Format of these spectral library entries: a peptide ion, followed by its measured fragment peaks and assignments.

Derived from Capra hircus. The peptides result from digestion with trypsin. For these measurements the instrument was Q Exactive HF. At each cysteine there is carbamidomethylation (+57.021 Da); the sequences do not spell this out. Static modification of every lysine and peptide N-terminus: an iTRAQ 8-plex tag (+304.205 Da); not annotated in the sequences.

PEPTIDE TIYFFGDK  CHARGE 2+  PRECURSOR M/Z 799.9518
(110.072,6)
(129.102,6)
(136.076,20) "imm Y"
(139.087,14)
(141.091,25)
(141.104,9)
(143.109,14)
(145.101,26)
(147.109,47)
(149.116,12)
(157.097,6)
(159.104,14)
(163.111,19)
(165.118,10)
(188.111,7)
(188.149,6)
(201.183,100)
(203.184,66)
(205.191,35)
(219.193,49)
(221.194,37)
(223.201,17)
(227.431,7)
(233.132,7)
(267.151,6)
(271.156,6)
(273.163,12)
(283.146,14)
(299.150,6)
(301.156,10)
(305.208,27)
(319.163,5)
(320.125,7) "internal FGD"
(362.227,34)
(378.203,9)
(388.246,91)
(405.255,6)
(406.256,95) "b1"
(451.315,68) "y1"
(466.229,11)
(467.184,5)
(473.336,22)
(475.314,9)
(491.348,20) "a2"
(501.329,35) "b2-18"
(519.341,65) "b2"
(550.245,5)
(566.344,9) "y2"
(623.358,31) "y3"
(654.411,26) "a3"
(664.396,11) "b3-18"
(682.406,67) "b3"
(770.428,26) "y4"
(776.356,7)
(829.474,29) "b4"
(917.499,16) "y5"
(948.550,7) "a5"
(976.543,8) "b5"
(1033.534,5)
(1080.567,15) "y6"
(1148.597,11) "b7"
(1193.650,7) "y7"
(1294.693,26)
(1438.798,6)
ID confidence: 0.99

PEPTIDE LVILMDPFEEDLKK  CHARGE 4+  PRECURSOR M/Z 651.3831
(102.055,4) "imm E"
(104.053,17) "imm M"
(110.072,7)
(136.075,6)
(139.087,7)
(141.093,13)
(145.100,11)
(147.109,22)
(149.117,6)
(162.753,4)
(163.111,5)
(164.174,3)
(169.135,5)
(171.391,3)
(185.093,6)
(194.463,3)
(199.182,6)
(201.182,24)
(203.183,22)
(205.191,15)
(217.134,27) "internal LM-28"
(219.080,4)
(219.193,16)
(221.194,18)
(223.201,9)
(226.896,4)
(227.405,4)
(227.432,10)
(227.942,5)
(227.966,3)
(245.129,15) "internal LM"
(247.076,6)
(261.026,3)
(277.116,4) "internal FE"
(305.207,17)
(360.157,7) "internal LMD"
(390.300,9) "a1"
(418.293,70) "b1"
(418.361,5)
(442.308,8) "y2^2+"
(451.314,30) "y1"
(489.362,9) "a2"
(498.851,12) "y3^2+"
(517.361,100) "b2"
(579.408,4)
(592.336,4)
(602.456,5) "a3"
(620.889,8) "y5^2+"
(630.444,69) "b3"
(685.406,7) "y6^2+"
(691.703,4)
(692.493,7)
(743.529,20) "b4"
(758.938,9) "y7^2+"
(807.470,9) "y8^2+"
(936.556,5)
(989.611,6)
(1045.487,3)
(1065.603,4)
(1086.841,3)
(1212.672,5)
(1309.721,8)
(2170.829,4)
ID confidence: 0.99

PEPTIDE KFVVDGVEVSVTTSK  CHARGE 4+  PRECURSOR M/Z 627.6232
(101.071,8)
(102.055,26) "imm E"
(110.071,59)
(129.102,8) "internal GV-28"
(130.065,12)
(130.086,11)
(136.075,9)
(139.086,13)
(141.092,19)
(143.102,7)
(145.100,14)
(147.110,25)
(149.116,11)
(157.097,11) "internal GV"
(159.091,42)
(159.113,10) "internal VS-28"
(163.111,8)
(175.122,17)
(183.112,10) "internal VT-18"
(185.092,12) "internal TT-18"
(187.107,8) "internal VS"
(191.106,8)
(197.056,15)
(201.123,7) "internal VT"
(201.182,33)
(203.102,7) "internal TT"
(203.183,37)
(205.190,24)
(211.107,8)
(214.081,22)
(219.192,31)
(221.194,36)
(223.200,23)
(270.144,10)
(280.130,8)
(288.202,8)
(298.138,7)
(305.208,23) "whole tag"
(323.217,15)
(352.713,9)
(369.256,22) "b1^2+"
(400.160,8)
(428.791,9)
(442.790,47) "b2^2+"
(451.313,64) "y1"
(478.326,24)
(492.323,61) "b3^2+"
(504.805,12)
(538.345,41) "y2"
(541.859,28) "b4^2+"
(548.371,8)
(598.871,9)
(599.372,82) "b5^2+"
(614.377,16)
(639.393,29) "y3"
(663.422,34)
(677.418,79) "b7^2+"
(704.415,8)
(725.407,11)
(727.933,8)
(740.438,31) "y4"
(741.936,100) "b8^2+"
(825.984,24) "b10-18^2+"
(906.634,7)
ID confidence: 0.99

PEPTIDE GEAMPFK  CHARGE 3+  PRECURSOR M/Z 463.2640
(101.071,2)
(102.055,7) "imm E"
(104.053,64) "imm M"
(110.071,7)
(129.102,7)
(130.086,5)
(136.076,6)
(139.087,4)
(141.093,6)
(141.103,5)
(143.104,5)
(145.101,15)
(147.109,16)
(149.117,6)
(153.108,15)
(159.104,6)
(163.111,6)
(175.119,2)
(181.619,6)
(201.181,30)
(203.184,15)
(205.190,11)
(215.121,6)
(217.134,27) "internal PF-28"
(219.192,23)
(221.194,13)
(223.201,7)
(226.119,3)
(231.126,2)
(233.132,5)
(235.118,3)
(245.129,3) "internal PF"
(279.133,10)
(284.178,2)
(303.154,2)
(305.207,11)
(317.170,2)
(331.149,4)
(335.182,2)
(348.223,10) "y3^2+"
(362.230,28) "b1"
(380.198,3)
(405.272,2)
(420.243,2)
(433.265,11)
(435.287,2)
(447.266,2)
(451.314,62) "y1"
(490.274,4)
(491.273,100) "b2"
(508.338,4)
(533.313,2)
(534.314,21) "a3"
(546.353,4)
(561.313,4)
(562.309,84) "b3"
(564.398,4)
(598.383,33) "y2"
(629.388,2)
(665.358,7) "a4"
(691.345,3)
(693.350,10) "b4"
(695.435,19) "y3"
(696.446,3)
ID confidence: 0.98

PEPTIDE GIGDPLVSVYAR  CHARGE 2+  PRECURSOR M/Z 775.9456
(112.087,2) "imm R-17"
(136.076,5) "imm Y"
(139.087,2)
(141.093,2)
(145.100,2)
(147.109,5)
(149.117,2)
(158.093,3) "y1-17"
(159.102,1)
(163.111,3)
(175.119,17) "y1"
(183.149,4) "internal PL-28"
(201.182,12)
(203.184,9)
(205.190,6)
(211.144,7) "internal PL"
(219.192,5)
(221.195,3)
(223.202,1)
(227.420,1)
(229.131,4) "y2-17"
(246.156,2) "y2"
(305.208,2)
(310.214,5) "internal PLV"
(350.171,2) "internal SVY"
(362.230,25) "b1"
(372.711,5)
(379.233,7)
(392.192,5) "y3-17"
(397.248,4)
(409.218,3) "y3"
(447.320,7) "a2"
(468.312,1)
(475.315,6) "b2"
(478.302,2)
(491.267,1) "y4-17"
(496.310,2) "internal PLVSV"
(508.290,2) "y4"
(532.335,3) "b3"
(575.377,1)
(578.291,1) "y5-17"
(595.321,6) "y5"
(647.362,26) "b4"
(694.388,4) "y6"
(730.414,1)
(744.412,2) "b5"
(807.466,2) "y7"
(829.505,1) "a6"
(857.501,6) "b6"
(886.516,5) "y8-18"
(887.499,4) "y8-17"
(904.525,100) "y8"
(1025.584,2) "b8-18"
(1043.602,2) "b8"
(1076.576,8) "y10"
(1189.665,3) "y11"
(1246.682,23)
(1330.700,2)
(1332.703,2)
(1390.766,2)
(1402.766,2)
(1404.783,3)
(1408.802,3)
(1410.791,1)
ID confidence: 0.99

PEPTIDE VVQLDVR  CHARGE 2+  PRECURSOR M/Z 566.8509
(100.076,4)
(101.071,7) "imm Q"
(102.055,11)
(112.087,7) "imm R-17"
(127.086,48)
(128.070,8)
(129.102,13)
(141.091,11)
(142.097,7)
(143.110,9)
(145.100,16)
(147.109,17)
(153.108,23)
(158.092,11) "y1-17"
(159.103,6)
(163.111,6)
(165.118,4)
(173.128,7)
(175.119,50) "y1"
(201.124,5)
(201.182,15)
(203.101,7)
(203.183,12)
(205.190,6)
(219.193,9)
(221.194,8)
(228.135,11)
(231.098,4)
(233.041,5)
(243.026,7)
(255.110,4)
(257.162,10) "y2-17"
(272.135,14)
(274.187,100) "y2"
(289.161,14)
(300.120,4)
(304.225,11)
(305.208,22) "whole tag"
(371.201,5) "y3-18"
(376.283,18) "a1"
(388.230,23)
(389.223,4)
(404.277,82) "b1"
(461.294,5)
(487.315,18)
(501.316,10)
(503.346,12) "b2"
(504.340,8)
(505.325,11)
(522.352,6)
(588.346,38)
(630.355,5) "y5"
(631.402,9) "b3"
(699.371,7)
(717.390,13)
(729.425,14) "y6"
(818.439,5)
(828.493,24)
(859.511,8) "b5"
(953.416,4)
(986.588,6)
(990.598,8)
(1004.431,5)
(1022.438,22)
ID confidence: 0.90